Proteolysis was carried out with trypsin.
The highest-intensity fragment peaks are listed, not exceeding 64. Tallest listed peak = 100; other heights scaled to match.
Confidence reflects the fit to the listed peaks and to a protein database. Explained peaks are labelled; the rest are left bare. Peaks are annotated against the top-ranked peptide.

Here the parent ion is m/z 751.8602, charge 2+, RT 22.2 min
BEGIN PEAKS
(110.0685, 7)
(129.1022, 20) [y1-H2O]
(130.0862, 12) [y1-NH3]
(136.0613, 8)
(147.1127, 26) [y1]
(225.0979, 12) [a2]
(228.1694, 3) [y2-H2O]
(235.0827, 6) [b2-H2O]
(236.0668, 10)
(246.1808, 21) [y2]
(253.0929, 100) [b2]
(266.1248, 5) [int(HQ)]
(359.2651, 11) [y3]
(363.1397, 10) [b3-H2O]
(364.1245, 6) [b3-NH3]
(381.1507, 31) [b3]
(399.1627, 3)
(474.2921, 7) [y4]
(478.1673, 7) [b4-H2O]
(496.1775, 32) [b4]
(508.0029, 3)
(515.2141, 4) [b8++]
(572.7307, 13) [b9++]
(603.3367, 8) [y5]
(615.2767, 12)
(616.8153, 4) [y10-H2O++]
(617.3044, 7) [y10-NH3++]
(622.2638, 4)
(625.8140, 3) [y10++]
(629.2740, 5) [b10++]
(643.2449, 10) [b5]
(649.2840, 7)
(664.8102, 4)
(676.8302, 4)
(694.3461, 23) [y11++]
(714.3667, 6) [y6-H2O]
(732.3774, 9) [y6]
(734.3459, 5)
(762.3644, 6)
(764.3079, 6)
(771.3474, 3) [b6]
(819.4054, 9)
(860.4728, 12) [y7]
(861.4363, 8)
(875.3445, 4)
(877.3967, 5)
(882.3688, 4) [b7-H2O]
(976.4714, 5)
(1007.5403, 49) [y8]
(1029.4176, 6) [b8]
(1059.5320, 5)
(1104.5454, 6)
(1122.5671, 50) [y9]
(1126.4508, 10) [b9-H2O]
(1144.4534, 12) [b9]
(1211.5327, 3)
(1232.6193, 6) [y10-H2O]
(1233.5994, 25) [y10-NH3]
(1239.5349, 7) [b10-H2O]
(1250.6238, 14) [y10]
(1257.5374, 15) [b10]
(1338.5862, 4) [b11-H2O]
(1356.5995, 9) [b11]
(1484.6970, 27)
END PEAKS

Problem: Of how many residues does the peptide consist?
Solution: The peptide has 12 residues.

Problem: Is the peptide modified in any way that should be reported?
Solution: Yes, it is modified: deamidation on N4.

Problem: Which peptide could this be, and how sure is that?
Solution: DHQN[Deamidated]FKEEDIVK - secure

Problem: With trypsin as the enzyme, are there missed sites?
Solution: 1 found, after K6.

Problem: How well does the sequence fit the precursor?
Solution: From the calculated m/z, 751.8597, an error of +0.6 ppm follows.

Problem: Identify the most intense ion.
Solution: m/z 253.0929 is labelled b2, which refers to the first 2 residues (DH), charge 1+.

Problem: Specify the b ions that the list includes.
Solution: b2, b3, b4, b5, b6, b8, b9, b10 and b11.